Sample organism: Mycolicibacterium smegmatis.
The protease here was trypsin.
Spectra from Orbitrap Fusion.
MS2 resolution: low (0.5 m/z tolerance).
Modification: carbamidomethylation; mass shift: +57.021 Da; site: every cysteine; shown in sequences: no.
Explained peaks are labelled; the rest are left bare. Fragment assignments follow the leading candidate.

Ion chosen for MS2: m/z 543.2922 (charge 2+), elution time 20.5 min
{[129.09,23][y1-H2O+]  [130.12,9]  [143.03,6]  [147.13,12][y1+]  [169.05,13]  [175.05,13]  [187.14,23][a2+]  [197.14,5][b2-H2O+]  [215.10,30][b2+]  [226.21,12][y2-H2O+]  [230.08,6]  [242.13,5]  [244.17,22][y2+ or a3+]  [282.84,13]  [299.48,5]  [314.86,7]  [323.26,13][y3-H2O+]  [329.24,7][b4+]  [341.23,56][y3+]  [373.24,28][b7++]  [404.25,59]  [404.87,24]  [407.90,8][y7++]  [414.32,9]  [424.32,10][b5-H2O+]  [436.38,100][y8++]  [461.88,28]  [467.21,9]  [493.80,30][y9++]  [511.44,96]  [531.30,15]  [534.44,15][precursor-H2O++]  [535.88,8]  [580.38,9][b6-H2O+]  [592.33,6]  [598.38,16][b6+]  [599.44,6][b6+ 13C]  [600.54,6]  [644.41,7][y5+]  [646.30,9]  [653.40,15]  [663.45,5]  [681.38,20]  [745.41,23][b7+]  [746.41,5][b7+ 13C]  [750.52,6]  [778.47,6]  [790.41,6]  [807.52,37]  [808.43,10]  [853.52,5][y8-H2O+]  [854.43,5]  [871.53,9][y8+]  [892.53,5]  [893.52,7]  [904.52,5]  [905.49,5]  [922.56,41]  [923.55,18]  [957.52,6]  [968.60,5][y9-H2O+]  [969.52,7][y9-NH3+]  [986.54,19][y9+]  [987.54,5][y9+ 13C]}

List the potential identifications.
  VDGGIRM(ox)PPK (99%)

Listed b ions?
b2, b4, b6 and b7.

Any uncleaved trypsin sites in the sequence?
1 skipped, after R6.